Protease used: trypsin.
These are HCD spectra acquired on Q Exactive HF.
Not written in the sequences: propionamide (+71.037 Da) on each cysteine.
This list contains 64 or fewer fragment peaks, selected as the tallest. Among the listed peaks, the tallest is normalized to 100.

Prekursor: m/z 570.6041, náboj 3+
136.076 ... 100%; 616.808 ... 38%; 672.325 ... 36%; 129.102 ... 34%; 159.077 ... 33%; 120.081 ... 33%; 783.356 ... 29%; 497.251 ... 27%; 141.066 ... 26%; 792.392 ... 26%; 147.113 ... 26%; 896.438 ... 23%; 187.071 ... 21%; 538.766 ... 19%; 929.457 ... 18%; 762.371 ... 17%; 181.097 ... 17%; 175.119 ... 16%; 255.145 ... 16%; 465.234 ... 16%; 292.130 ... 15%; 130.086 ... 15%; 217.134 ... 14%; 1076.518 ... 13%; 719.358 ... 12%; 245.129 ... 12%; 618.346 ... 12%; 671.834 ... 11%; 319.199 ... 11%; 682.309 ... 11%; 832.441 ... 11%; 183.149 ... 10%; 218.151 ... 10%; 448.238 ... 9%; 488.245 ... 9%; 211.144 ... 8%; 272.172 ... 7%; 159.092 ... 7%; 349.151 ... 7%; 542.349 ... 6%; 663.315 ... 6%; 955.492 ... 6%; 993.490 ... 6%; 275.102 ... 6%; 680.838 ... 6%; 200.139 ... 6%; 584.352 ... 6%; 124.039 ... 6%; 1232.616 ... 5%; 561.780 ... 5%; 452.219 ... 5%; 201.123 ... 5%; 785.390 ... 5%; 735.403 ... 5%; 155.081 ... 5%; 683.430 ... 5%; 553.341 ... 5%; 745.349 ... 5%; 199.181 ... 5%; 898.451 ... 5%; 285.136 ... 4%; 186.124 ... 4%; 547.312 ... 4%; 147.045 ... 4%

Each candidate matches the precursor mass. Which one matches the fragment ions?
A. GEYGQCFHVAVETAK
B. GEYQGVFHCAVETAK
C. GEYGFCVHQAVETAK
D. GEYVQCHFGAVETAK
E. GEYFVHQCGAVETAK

The answer is GEYQGVFHCAVETAK, option B. Matches among the b and y ions: 9 for A, 16 for B, 9 for C, 9 for D and 9 for E.

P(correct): 0.99
Fragment assignments: [(147.11, "y(1)"), (218.15, "y(2)"), (319.20, "y(3)"), (448.24, "y(4)"), (547.31, "y(5)"), (618.35, "y(6)"), (792.39, "y(7)"), (929.46, "y(8)"), (465.23, "y(8)^2"), (1076.52, "y(9)"), (538.77, "y(9)^2"), (1232.62, "y(11)"), (616.81, "y(11)^2"), (680.84, "y(12)^2"), (762.37, "y(13)^2"), (187.07, "b(2)"), (129.10, "y(1)-18"), (130.09, "y(1)-17"), (200.14, "y(2)-18"), (201.12, "y(2)-17"), (671.83, "y(12)-18^2"), (672.33, "y(12)-17^2"), (159.08, "a(2)"), (285.14, "int. FH"), (292.13, "int. YQ"), (349.15, "int. YQG"), (120.08, "immonium F"), (136.08, "immonium Y")]